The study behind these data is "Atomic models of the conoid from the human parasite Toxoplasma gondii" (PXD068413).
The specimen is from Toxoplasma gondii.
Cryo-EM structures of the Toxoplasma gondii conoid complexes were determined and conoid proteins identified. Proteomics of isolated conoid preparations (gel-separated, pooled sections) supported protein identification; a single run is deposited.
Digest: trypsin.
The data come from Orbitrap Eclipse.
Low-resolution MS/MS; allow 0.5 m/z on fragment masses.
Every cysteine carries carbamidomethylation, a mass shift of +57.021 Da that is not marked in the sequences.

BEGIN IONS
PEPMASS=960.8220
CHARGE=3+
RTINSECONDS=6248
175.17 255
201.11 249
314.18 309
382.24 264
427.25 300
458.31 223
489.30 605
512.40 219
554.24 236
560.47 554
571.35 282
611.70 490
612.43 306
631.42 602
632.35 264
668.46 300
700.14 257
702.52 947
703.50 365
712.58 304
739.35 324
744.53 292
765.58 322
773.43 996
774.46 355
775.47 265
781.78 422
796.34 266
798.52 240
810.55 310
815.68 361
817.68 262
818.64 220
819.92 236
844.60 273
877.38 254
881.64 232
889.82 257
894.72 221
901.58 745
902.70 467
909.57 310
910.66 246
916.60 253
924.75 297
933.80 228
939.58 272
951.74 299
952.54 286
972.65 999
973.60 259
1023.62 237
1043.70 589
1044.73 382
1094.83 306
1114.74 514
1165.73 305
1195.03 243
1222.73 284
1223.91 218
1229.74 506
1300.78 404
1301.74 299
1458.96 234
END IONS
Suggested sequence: EALLGSPAAAAAAAGISSAADAAAQAAAAGEAGR
ID confidence: very high, 98%
Mods: none | Molecular formula: C119H198N38O45 | Monoisotopic mass: 2879.4373 Da | Share of listed intensity explained: 60% | Bonds covered: 22 of 33 | Protein's organism: Toxoplasma gondii | Neutral mass: 2879.444 Da | Stretches of unproven order: E1-A2, L4-S6, I16-S17, S18-A19, Q25-A26, G30-G33
Peak annotations: 972.65: y11+ | 773.43: y9+ or y18++ | 702.52: y8+ | 901.58: y10+ | 489.30: y5+ | 631.42: y7+ | 1043.70: y12+ | 560.47: y6+ | 1114.74: y13+ | 1229.74: y14+ | 902.70: y10+ M+1 | 1300.78: y15+ | 1044.73: y12+ M+1 | 703.50: y8+ M+1 | 810.55: b9+ | 314.18: b3+ | 1094.83: b13+ | 1165.73: b14+ | 668.46: b7+ | 1301.74: y15+ M+1 | 1222.73: b15+ | 571.35: b6+ | 632.35: y7+ M+1 | 817.68: b20-H2O++ | 973.60: y11+ M+1 | 175.17: y1+ | 201.11: b2+ | 1023.62: b12+ | 1458.96: y17+ | 881.64: b10+ | 512.40: b12++ | 1223.91: b15+ M+1